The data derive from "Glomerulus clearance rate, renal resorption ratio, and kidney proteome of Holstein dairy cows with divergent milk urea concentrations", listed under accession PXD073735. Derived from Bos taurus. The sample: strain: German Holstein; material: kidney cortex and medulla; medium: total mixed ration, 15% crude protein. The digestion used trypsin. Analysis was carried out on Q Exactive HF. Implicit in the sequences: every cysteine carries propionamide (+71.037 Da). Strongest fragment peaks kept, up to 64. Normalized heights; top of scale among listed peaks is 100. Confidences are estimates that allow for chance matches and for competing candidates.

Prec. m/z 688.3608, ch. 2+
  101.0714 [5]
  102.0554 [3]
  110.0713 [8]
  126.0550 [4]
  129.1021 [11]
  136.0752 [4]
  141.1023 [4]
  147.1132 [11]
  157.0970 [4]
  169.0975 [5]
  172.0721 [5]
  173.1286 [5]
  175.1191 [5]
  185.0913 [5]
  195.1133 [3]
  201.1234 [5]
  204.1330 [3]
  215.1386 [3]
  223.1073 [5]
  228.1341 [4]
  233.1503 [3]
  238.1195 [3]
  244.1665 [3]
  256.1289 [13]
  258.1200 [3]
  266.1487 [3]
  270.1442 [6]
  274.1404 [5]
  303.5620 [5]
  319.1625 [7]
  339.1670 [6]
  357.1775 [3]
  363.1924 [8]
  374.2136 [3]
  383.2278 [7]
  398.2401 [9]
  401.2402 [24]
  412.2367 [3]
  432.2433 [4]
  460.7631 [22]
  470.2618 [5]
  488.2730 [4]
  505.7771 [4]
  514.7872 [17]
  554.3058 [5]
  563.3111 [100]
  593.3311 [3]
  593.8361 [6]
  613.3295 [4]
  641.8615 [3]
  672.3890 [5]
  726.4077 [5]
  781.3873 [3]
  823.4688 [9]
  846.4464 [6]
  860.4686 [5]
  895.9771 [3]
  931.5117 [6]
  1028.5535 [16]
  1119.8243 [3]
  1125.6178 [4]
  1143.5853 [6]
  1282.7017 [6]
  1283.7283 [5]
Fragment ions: 102.0554 Imm-E, 129.1021 y1-H2O, 136.0752 Imm-Y, 147.1132 y1, 223.1073 a2, 266.1487 internal PPA, 270.1442 internal PAT, 357.1775 internal PATS, 363.1924 y3, 505.7771 y10-H2O++, 514.7872 y10++, 554.3058 y11-H2O++, 563.3111 y11++, 672.3890 y6, 860.4686 y8, 931.5117 y9, 1028.5535 y10, 1125.6178 y11
Best candidate: YSPPATSPLVSEK [0.99]
Formula: C62H98N14O21
Calculated mass: 1374.7031 Da
Precursor mass error: +2.9 ppm
Share of listed intensity explained: 45%
Bonds covered: 7 of 12
Observed mass: 1374.707 Da